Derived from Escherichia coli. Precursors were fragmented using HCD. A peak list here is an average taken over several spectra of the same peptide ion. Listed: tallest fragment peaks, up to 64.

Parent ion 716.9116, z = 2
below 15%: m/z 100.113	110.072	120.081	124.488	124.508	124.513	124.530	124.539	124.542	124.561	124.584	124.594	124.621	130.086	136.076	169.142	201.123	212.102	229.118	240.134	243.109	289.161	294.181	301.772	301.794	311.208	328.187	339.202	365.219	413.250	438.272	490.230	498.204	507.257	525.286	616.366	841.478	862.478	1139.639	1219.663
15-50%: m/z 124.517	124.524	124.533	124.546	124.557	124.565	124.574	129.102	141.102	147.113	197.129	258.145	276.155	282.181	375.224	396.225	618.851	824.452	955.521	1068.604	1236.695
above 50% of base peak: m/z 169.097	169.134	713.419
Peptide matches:
- PVPALNQPGGI[+14.0157]VEK (99%)
Chemical formula: C65H109N17O19 | Explained intensity: 67% | Bonds covered: 10 of 13
Marked peaks:
* 147.11 = y1 +K
* 276.16 = y2 +E
* 375.22 = y3 +V
* 616.37 = y6 +GGI[+14.0157]
* 713.42 = y7 +P
* 841.48 = y8 +Q
* 955.52 = y9 +N
* 1068.60 = y10 +L
* 1139.64 = y11 +A
* 1236.70 = y12 +P
* 618.85 = y12^2+
* 197.13 = b2 +PV
* 294.18 = b3 +P
* 365.22 = b4 +A
* 129.10 = y1-H2O
* 130.09 = y1-NH3
* 258.15 = y2-H2O
* 824.45 = y8-NH3
* 1219.66 = y12-NH3
* 169.13 = a2
* 141.10 = int PA-CO
* 169.10 = int PA
* 201.12 = int VE-CO
* 212.10 = int PGG
* 229.12 = int VE
* 243.11 = int NQ
* 282.18 = int PAL
* 339.20 = int PGGI[+14.0157]
* 396.23 = int PALN
* 438.27 = int PGGI[+14.0157]V